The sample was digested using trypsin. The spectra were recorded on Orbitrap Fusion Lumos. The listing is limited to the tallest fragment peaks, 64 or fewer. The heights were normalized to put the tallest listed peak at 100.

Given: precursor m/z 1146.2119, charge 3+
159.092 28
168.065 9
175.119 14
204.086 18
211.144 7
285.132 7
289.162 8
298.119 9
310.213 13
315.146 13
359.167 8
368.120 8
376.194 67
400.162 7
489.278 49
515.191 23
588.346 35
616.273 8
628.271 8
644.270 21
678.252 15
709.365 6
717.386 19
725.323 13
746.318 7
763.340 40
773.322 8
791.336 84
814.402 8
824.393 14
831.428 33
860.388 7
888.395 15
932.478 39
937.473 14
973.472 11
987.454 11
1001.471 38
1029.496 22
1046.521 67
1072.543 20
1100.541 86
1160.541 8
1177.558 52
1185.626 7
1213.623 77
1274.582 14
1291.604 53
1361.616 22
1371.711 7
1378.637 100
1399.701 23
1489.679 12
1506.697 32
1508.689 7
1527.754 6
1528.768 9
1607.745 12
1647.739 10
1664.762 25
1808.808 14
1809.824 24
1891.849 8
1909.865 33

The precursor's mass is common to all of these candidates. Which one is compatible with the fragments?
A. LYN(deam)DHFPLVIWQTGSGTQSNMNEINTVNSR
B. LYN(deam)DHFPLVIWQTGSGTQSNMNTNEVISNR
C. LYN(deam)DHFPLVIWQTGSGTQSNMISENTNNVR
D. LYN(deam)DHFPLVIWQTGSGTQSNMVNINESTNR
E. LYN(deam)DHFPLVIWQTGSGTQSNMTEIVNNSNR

B

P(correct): 90%
Interpreted peaks: 159.09 -> imm. W, 175.12 -> y1, 211.14 -> internal-PL, 289.16 -> y2, 310.21 -> internal-PLV, 315.15 -> internal-WQ, 359.17 -> y3-NH3, 368.12 -> internal-N(deam)DH, 376.19 -> y3, 400.16 -> internal-DHF, 489.28 -> y4, 515.19 -> internal-N(deam)DHF, 588.35 -> y5, 616.27 -> a5, 644.27 -> b5, 717.39 -> y6, 763.34 -> a6, 773.32 -> b6-H2O, 791.34 -> b6, 814.40 -> y7-NH3, 831.43 -> y7, 860.39 -> a7, 888.40 -> b7, 932.48 -> y8, 973.47 -> a8, 1001.47 -> b8, 1029.50 -> y9-NH3, 1046.52 -> y9, 1072.54 -> a9, 1100.54 -> b9, 1160.54 -> y10-NH3, 1177.56 -> y10, 1185.63 -> a10, 1213.62 -> b10, 1274.58 -> y11-NH3, 1291.60 -> y11, 1361.62 -> y12-NH3, 1371.71 -> a11, 1378.64 -> y12, 1399.70 -> b11, 1489.68 -> y13-NH3, 1506.70 -> y13, 1527.75 -> b12, 1528.77 -> b12 iso1, 1607.75 -> y14, 1647.74 -> y15-NH3, 1664.76 -> y15, 1808.81 -> y17, 1809.82 -> y17 iso1, 1891.85 -> y18-H2O, 1909.87 -> y18